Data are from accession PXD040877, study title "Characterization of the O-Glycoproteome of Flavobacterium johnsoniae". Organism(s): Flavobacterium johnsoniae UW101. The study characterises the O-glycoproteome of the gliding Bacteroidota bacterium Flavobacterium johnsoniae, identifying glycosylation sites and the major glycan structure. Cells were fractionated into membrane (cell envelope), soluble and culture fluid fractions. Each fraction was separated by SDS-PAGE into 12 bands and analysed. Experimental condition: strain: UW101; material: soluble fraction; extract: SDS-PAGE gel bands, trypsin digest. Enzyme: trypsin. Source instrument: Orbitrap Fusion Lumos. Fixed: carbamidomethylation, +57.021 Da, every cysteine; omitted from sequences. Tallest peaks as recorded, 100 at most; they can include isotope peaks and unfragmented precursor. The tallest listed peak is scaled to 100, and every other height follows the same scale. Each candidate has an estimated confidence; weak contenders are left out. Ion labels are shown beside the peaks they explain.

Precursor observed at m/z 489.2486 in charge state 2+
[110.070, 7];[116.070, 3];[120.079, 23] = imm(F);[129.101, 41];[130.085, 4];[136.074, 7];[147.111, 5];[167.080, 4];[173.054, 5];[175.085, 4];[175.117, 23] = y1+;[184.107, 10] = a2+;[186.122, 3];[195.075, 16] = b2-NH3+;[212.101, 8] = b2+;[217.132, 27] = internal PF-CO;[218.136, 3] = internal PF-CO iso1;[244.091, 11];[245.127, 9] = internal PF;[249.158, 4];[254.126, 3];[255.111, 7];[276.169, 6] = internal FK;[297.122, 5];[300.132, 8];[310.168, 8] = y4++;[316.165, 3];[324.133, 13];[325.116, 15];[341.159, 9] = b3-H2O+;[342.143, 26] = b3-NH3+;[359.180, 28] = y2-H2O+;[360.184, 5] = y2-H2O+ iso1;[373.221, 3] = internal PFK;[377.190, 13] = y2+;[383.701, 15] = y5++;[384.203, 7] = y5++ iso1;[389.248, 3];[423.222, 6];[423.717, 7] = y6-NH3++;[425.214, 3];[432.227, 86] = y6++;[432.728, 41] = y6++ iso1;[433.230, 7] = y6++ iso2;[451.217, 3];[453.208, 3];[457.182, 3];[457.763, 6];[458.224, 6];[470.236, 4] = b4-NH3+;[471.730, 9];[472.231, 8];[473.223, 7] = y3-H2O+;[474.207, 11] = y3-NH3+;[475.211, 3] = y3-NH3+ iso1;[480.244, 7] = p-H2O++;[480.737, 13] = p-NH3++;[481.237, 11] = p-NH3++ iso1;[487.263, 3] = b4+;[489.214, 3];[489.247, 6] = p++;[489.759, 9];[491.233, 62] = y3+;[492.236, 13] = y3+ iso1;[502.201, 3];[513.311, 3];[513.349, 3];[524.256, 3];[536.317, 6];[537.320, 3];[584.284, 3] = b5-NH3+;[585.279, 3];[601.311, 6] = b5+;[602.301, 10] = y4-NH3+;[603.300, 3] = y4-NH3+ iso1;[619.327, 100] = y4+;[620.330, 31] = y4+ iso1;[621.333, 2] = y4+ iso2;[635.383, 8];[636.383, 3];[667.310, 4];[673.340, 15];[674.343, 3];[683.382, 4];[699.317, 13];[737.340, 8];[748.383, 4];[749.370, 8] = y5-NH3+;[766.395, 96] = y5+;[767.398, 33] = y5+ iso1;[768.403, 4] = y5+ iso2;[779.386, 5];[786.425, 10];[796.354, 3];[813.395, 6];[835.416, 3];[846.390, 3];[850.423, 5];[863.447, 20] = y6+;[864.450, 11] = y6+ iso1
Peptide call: NPFKNW[Oxidation]R
Confidence: strong
Mods: oxidation on W6; Elemental formula: C45H64N14O11; Backbone bonds with an ion: 6 of 6; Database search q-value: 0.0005; Source protein: Adenylate cyclase (Fjoh_2791, A5FG60); Residues: 150-156; Measured neutral mass: 976.483 Da